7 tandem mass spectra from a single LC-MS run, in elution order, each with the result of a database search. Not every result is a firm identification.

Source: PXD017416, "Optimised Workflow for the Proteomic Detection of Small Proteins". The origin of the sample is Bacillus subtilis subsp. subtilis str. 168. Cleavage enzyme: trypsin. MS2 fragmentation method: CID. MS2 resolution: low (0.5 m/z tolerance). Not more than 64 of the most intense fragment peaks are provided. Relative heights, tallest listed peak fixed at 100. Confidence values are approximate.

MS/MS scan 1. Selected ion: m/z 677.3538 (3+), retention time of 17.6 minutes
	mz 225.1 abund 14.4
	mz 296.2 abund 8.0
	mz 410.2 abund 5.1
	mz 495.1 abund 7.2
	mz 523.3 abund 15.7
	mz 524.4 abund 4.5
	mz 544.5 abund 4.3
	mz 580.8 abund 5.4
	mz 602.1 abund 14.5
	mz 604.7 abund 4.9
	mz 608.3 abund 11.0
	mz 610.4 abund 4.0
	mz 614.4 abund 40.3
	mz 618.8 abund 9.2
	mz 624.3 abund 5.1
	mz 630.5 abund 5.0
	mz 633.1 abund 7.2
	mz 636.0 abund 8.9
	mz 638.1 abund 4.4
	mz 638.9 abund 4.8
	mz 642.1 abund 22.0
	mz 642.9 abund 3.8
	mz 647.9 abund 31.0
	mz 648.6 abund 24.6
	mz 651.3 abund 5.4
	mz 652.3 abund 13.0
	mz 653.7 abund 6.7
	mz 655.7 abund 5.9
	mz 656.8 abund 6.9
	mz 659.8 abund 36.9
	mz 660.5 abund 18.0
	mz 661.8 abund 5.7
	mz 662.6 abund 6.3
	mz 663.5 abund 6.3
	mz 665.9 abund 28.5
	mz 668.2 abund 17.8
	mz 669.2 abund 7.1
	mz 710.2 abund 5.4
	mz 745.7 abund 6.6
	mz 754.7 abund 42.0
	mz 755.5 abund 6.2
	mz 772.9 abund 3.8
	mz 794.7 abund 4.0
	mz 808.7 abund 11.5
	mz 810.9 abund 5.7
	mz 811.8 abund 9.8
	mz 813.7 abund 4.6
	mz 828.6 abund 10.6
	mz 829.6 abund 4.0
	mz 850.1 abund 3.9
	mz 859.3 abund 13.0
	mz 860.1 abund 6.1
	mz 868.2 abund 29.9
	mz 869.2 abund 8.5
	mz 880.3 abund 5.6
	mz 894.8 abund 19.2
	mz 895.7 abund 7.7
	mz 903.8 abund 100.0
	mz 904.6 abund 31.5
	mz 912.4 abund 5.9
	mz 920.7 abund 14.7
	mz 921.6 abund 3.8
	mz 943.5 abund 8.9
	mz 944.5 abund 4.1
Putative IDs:
- SHANIGTIGHVDHGKTTLTA (firm, 99%)
Fragment matches: 225.1 [b2], 296.2 [b3], 410.2 [b4], 523.3 [b5], 524.4 [b5 isotope], 544.5 [b11^2], 602.1 [b12^2], 614.4 [b18^3], 618.8 [y12^2], 647.9 [b19^3], 648.6 [y19^3], 754.7 [y15^2], 828.6 [y8], 829.6 [y8 isotope], 868.2 [y17^2], 903.8 [y18^2], 920.7 [b18^2], 943.5 [y9], 944.5 [y9 isotope]

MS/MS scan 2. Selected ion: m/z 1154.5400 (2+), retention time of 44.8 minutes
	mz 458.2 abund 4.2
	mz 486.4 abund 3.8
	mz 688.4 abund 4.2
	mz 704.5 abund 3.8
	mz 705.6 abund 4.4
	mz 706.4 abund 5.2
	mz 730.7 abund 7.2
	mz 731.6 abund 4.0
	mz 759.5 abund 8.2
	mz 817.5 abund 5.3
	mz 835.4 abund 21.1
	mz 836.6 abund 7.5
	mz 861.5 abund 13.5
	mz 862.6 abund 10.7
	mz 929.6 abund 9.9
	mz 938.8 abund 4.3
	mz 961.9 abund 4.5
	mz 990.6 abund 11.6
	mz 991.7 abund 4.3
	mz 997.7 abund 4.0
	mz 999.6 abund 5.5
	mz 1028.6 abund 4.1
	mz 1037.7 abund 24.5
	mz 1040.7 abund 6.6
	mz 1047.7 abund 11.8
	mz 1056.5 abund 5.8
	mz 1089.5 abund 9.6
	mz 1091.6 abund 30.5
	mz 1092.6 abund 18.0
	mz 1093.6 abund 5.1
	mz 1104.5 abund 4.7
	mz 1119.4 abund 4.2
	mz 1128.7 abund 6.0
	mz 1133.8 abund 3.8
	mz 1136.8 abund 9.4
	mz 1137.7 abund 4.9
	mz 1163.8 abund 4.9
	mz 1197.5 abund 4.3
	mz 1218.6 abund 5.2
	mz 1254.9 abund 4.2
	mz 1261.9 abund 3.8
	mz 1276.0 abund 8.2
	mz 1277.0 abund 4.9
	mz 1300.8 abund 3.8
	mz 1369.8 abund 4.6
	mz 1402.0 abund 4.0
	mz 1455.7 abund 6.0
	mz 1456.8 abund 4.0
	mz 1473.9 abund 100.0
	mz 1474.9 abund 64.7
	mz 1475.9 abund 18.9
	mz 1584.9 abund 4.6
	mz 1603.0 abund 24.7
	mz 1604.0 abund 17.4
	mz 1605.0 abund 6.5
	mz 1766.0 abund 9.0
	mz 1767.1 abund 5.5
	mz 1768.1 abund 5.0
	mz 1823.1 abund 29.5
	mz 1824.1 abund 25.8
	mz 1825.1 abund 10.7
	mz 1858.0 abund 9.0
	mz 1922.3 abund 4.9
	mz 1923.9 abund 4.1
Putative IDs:
- MPSAVGYQ(+0.98)PTLATEMGQLQER (firm, 98%)
Fragment matches: 486.4 [b5], 688.4 [b7-H2O], 706.4 [b7], 730.7 [y6], 731.6 [y6 isotope], 817.5 [b8-H2O], 835.4 [b8], 836.6 [b8 isotope], 861.5 [y7], 990.6 [y8], 991.7 [y8 isotope], 1040.7 [y19^2], 1091.6 [y9], 1092.6 [y9 isotope], 1128.7 [b11-H2O], 1300.8 [b13-H2O], 1473.9 [y13], 1474.9 [y13 isotope], 1584.9 [y14-H2O], 1603.0 [y14], 1604.0 [y14 isotope], 1766.0 [y15], 1767.1 [y15 isotope], 1823.1 [y16], 1824.1 [y16 isotope]

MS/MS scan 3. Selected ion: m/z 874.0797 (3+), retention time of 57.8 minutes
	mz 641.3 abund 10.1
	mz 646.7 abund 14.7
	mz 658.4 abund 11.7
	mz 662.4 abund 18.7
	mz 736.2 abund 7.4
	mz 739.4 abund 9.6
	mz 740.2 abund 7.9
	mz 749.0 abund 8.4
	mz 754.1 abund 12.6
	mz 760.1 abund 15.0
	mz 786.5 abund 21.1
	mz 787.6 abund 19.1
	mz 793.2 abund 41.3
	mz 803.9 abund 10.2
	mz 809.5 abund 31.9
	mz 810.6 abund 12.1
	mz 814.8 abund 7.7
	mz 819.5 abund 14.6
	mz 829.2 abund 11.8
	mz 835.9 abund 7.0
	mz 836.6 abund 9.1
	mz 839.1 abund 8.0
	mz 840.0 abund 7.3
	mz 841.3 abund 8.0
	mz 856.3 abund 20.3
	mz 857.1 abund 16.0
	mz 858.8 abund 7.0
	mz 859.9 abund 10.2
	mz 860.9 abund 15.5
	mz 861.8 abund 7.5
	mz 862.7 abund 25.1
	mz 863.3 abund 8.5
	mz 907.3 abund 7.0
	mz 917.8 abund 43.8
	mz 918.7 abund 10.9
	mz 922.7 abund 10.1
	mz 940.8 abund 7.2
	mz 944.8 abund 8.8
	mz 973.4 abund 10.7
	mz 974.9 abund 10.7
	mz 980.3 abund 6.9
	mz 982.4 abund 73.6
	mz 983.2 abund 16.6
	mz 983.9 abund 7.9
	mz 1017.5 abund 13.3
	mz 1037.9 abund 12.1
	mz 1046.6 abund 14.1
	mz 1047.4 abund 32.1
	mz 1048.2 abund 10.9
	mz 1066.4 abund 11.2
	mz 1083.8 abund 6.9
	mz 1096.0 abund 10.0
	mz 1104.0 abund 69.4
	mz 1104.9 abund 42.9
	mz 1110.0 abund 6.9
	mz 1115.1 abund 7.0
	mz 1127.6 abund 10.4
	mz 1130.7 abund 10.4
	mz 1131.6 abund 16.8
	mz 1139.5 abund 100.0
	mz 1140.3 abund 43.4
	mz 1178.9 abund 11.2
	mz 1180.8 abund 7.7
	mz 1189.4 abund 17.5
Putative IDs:
- NEVANEENNQ(+0.98)DALQKLFSDIATR (tentative, 45%)
- NEVANEENNQDALQ(+0.98)KLFSDIATR (speculative, 20%)
- NEVANEENN(+0.98)QDALQKLFSDIATR (speculative, 15%)
- NEVAN(+0.98)EENNQDALQKLFSDIATR (speculative, 5%)
These differ only in where the modification sits.
Fragment matches for the first candidate: 646.7 [y11^2], 662.4 [y6], 739.4 [y13^2], 786.5 [b7], 793.2 [y21^3], 809.5 [y7], 810.6 [y7 isotope], 917.8 [y16^2], 922.7 [y8], 980.3 [b17^2], 982.4 [y17^2], 1047.4 [y18^2], 1104.0 [y19^2], 1139.5 [y20^2], 1189.4 [y21^2]

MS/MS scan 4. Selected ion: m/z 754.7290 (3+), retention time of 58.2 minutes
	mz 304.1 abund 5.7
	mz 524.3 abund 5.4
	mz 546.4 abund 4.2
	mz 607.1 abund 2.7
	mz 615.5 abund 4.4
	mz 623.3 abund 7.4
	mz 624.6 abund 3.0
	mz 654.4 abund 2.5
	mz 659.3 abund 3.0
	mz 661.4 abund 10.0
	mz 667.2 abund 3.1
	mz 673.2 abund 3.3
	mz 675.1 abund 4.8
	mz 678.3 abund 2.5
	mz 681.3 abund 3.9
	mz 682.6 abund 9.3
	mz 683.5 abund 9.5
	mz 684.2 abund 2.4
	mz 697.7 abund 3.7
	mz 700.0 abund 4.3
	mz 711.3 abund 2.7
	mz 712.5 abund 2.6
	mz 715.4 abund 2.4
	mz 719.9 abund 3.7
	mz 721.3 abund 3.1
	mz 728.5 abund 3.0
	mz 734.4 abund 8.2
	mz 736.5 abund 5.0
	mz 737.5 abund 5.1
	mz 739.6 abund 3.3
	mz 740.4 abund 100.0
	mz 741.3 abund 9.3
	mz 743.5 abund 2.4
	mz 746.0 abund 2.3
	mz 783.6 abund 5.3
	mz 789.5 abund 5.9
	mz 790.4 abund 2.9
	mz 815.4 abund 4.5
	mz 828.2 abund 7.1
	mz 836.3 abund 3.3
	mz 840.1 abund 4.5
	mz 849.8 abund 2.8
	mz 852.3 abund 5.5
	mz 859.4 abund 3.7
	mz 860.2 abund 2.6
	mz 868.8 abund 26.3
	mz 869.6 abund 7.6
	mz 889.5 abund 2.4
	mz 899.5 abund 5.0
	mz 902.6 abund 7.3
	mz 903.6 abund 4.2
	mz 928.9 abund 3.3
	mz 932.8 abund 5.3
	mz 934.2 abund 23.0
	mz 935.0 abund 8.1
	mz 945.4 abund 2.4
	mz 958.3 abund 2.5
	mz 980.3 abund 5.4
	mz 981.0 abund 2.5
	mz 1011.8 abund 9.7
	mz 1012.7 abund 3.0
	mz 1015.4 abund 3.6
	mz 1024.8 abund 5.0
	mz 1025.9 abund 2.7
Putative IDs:
- (+26.02)-TLSAKGISDFNSILKDIEER (tentative, 60%)
- anything else (tentative, 40%)
Fragment matches: 304.1 [y2], 546.4 [y4], 661.4 [y5], 682.6 [y11^2], 737.5 [b14^2], 783.6 [y13^2], 789.5 [y6], 790.4 [y6 isotope], 840.1 [y14^2], 868.8 [y15^2], 899.5 [b9], 902.6 [y7], 903.6 [y7 isotope], 1011.8 [y18^2]

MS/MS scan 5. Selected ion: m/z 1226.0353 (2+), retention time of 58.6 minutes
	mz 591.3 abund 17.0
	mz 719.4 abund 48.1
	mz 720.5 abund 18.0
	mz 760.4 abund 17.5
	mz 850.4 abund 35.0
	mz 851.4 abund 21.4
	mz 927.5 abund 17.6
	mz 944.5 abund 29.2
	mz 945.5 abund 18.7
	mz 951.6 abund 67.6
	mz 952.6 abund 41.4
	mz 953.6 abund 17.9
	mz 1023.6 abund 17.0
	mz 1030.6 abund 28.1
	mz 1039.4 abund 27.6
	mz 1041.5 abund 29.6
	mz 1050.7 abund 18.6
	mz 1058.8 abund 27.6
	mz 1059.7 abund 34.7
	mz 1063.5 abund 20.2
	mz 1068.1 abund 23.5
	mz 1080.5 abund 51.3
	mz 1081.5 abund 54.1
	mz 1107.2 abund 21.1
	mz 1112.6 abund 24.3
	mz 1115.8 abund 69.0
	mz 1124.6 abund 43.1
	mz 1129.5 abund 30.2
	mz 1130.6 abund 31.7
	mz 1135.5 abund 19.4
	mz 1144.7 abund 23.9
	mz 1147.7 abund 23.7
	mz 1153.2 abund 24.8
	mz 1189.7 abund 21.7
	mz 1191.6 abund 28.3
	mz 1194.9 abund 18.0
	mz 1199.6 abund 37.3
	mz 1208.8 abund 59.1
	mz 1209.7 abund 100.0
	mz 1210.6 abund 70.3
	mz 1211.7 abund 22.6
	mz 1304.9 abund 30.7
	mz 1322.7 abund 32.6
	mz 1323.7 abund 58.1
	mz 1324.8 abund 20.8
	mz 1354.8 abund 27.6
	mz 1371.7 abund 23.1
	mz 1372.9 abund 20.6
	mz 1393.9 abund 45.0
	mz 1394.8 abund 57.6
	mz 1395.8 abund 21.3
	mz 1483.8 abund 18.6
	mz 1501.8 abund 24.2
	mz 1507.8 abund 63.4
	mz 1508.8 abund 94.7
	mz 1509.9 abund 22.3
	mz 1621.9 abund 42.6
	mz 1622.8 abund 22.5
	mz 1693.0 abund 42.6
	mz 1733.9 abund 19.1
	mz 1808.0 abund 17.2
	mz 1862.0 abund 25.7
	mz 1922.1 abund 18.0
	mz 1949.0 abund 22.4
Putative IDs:
- ASGADENDALNALEETMKSEGLGE (good, 90%)
Fragment matches: 591.3 [y6], 719.4 [y7], 720.5 [y7 isotope], 760.4 [b8], 850.4 [y8], 851.4 [y8 isotope], 927.5 [b10-NH3], 944.5 [b10], 945.5 [b10 isotope], 951.6 [y9], 952.6 [y9 isotope], 1030.6 [a11], 1041.5 [b11-NH3], 1063.5 [y10-NH3], 1080.5 [y10], 1112.6 [b12-NH3], 1129.5 [b12], 1191.6 [y11-H2O], 1209.7 [y11], 1210.6 [y11 isotope], 1322.7 [y12], 1371.7 [b14], 1393.9 [y13], 1483.8 [b15-NH3], 1507.8 [y14]

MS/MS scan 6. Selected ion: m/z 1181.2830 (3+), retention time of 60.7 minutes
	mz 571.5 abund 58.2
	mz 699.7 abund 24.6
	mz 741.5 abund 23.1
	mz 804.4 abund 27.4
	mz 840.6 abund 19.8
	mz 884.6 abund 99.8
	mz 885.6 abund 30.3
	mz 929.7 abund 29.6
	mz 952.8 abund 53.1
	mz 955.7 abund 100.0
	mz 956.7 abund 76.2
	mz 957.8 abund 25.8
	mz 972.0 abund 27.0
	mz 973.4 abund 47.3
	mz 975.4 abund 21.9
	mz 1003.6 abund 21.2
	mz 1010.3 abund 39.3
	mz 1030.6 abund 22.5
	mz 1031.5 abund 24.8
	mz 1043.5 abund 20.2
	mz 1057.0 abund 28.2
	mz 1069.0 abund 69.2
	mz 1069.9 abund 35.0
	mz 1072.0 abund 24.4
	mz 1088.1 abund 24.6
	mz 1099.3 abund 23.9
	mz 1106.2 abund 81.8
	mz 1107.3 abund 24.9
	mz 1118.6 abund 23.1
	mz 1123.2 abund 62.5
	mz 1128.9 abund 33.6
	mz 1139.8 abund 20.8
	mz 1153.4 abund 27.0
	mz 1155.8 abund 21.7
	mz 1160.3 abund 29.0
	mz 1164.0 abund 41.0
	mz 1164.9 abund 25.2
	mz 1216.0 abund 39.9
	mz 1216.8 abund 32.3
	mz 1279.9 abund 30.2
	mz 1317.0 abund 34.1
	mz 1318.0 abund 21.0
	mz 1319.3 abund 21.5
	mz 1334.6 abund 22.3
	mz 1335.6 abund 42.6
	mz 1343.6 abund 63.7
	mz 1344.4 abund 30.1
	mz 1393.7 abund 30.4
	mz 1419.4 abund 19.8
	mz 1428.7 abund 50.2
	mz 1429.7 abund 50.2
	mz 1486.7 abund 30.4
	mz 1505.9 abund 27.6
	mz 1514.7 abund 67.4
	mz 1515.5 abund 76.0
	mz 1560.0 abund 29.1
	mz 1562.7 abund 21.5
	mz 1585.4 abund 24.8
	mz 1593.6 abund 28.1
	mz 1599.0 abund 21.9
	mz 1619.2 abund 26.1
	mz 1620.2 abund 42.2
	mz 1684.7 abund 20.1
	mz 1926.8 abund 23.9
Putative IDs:
- INMGVGDAVQNAKAIDSAVEELTFIAGQKPVVTR (good, 90%)
Fragment matches: 571.5 [y5], 699.7 [y6], 741.5 [b8-NH3], 840.6 [b9-NH3], 884.6 [y8], 885.6 [y8 isotope], 929.7 [y17^2], 952.8 [y27^3], 955.7 [y9], 956.7 [y9 isotope], 973.4 [y18^2], 1010.3 [y29^3], 1030.6 [y19^2], 1057.0 [b31^3 or b21^2], 1069.0 [y10], 1069.9 [y10 isotope], 1164.0 [b23^2], 1216.0 [y11], 1216.8 [y11 isotope], 1317.0 [y12], 1318.0 [y12 isotope], 1334.6 [y25-H2O^2], 1343.6 [y25^2], 1419.4 [y27-H2O^2], 1428.7 [y27^2], 1429.7 [y13], 1486.7 [b29^2], 1514.7 [y29^2], 1684.7 [b33^2]

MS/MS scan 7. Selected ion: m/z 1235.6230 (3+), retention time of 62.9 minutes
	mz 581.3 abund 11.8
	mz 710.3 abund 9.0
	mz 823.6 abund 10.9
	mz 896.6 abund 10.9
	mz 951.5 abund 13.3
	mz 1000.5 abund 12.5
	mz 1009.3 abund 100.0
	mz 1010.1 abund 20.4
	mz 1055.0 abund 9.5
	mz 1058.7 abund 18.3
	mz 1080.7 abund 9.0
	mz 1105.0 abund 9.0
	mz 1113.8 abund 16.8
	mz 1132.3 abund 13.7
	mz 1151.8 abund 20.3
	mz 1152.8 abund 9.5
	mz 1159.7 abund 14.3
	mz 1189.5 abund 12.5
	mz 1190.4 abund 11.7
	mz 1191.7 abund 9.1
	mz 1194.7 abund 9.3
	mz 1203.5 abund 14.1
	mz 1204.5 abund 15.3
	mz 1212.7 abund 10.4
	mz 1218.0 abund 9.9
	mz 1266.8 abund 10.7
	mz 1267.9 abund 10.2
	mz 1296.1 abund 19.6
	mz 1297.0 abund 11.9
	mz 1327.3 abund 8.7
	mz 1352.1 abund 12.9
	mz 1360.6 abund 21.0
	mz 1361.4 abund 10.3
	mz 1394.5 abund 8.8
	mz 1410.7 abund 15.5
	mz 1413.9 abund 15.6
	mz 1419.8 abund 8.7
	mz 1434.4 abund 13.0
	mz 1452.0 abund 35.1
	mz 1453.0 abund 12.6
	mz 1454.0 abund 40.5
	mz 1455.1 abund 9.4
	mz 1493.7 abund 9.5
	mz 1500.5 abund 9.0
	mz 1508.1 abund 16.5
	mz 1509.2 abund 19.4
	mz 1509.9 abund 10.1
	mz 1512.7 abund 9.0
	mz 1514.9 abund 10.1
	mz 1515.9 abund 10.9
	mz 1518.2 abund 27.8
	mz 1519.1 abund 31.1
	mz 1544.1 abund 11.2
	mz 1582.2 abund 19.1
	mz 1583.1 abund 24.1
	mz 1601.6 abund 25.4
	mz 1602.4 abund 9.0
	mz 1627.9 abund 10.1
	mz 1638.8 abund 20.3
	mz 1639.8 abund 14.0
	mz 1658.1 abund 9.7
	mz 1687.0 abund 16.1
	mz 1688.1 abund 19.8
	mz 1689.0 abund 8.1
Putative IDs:
- NLSIIKESVEVNN(+0.98)FVPEYLTFDAEKLEGTFTR via the M+1 peak (tentative, 55%)
- NLSIIKESVEVN(+0.98)NFVPEYLTFDAEKLEGTFTR via the M+1 peak (speculative, 30%)
- anything else (speculative, 15%)
Fragment matches for the first candidate: 581.3 [y5], 710.3 [y6], 823.6 [y7], 1009.3 [y17^2], 1058.7 [y18^2], 1080.7 [y9], 1113.8 [b10], 1132.3 [y19^2], 1151.8 [y10], 1152.8 [y10 isotope], 1212.7 [b11], 1266.8 [y11], 1267.9 [y11 isotope], 1410.7 [y24^2], 1413.9 [y12], 1454.0 [y25^2], 1514.9 [y13], 1515.9 [y13 isotope], 1627.9 [y14], 1688.1 [b15], 1689.0 [b15 isotope]